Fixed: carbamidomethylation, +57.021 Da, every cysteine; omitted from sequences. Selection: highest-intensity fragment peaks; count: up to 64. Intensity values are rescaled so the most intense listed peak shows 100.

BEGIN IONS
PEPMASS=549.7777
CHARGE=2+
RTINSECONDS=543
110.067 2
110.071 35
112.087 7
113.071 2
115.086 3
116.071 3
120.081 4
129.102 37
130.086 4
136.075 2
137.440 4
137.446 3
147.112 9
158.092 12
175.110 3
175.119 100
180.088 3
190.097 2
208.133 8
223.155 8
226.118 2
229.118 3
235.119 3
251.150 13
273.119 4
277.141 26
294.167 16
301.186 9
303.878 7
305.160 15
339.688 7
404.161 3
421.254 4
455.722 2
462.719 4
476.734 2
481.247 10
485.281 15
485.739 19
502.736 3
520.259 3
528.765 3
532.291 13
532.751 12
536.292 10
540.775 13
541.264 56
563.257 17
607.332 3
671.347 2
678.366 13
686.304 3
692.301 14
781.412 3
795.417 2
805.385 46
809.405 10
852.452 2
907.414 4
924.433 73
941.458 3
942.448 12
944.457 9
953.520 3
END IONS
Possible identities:
* HRIEAAMDR [confident, 99%]
Elemental formula: C44H75N17O14S
Bond coverage: 8 of 8
From protein: Afadin (AFDN, P55196)
Protein's organism: Homo sapiens
Observed mass: 1097.541 Da
Residues the ladder does not order: none
Fragment assignments:
m/z 110.071: H immonium
m/z 112.087: R-17 immonium
m/z 158.092: y1-17
m/z 175.119: y1
m/z 273.119: y2-17
m/z 277.141: b2-17
m/z 294.167: b2
m/z 339.688: b6^2+
m/z 404.161: y3-17
m/z 462.719: b8^2+
m/z 481.247: y8^2+
m/z 536.292: b4
m/z 540.775: prec-18^2+
m/z 541.264: prec-17^2+
m/z 563.257: y5
m/z 607.332: b5
m/z 678.366: b6
m/z 692.301: y6
m/z 781.412: a7
m/z 805.385: y7
m/z 809.405: b7
m/z 907.414: b8-17
m/z 924.433: b8
m/z 944.457: y8-17

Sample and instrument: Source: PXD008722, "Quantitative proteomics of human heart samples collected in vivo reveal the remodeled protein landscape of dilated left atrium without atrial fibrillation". The biological source of the sample is Homo sapiens. Sample details: material: right atrium biopsy; clinical group: mitral valve regurgitation; fraction: 6. Proteins were subjected to digestion with trypsin. Acquisition details: instrument Q Exactive, fragmentation HCD.